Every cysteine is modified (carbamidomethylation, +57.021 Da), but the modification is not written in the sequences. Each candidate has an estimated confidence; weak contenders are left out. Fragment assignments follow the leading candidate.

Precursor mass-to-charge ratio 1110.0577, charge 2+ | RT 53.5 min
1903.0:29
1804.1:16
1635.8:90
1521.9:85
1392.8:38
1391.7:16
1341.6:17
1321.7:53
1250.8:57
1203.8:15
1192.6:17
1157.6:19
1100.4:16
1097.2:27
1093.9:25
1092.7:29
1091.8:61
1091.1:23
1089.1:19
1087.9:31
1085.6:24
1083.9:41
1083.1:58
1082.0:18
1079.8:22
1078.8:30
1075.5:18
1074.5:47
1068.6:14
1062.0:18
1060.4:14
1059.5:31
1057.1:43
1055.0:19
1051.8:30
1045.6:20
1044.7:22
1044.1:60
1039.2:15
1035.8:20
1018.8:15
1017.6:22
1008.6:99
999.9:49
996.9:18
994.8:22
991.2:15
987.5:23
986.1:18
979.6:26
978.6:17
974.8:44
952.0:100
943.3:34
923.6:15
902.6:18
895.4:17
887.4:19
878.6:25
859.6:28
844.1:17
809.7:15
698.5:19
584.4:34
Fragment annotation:
y6	584.4
y7 +N	698.5
b7	859.6
b8 +D	974.8
b10 +FE	1250.8
b11 +A	1321.7
b12 +A	1392.8
b13 +E	1521.9
b14 +N	1635.8
b16 +PA	1804.1
b16^2+	902.6
b17 +V	1903.0
b17^2+	952.0
b18^2+ +I	1008.6
b19^2+ or y19-H2O^2+	1044.1
Match: NQLSRFLDFEAAENPAVIAN 99%
PTMs: none
Explained intensity: 39%
Bond coverage: 10 of 19
Taxon: Bacillus subtilis
Precursor neutral mass: 2218.101 Da

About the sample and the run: Organism: Bacillus subtilis subsp. subtilis str. 168. The digestion used trypsin. Fragmented using CID. Fragment tolerance: 0.5 m/z.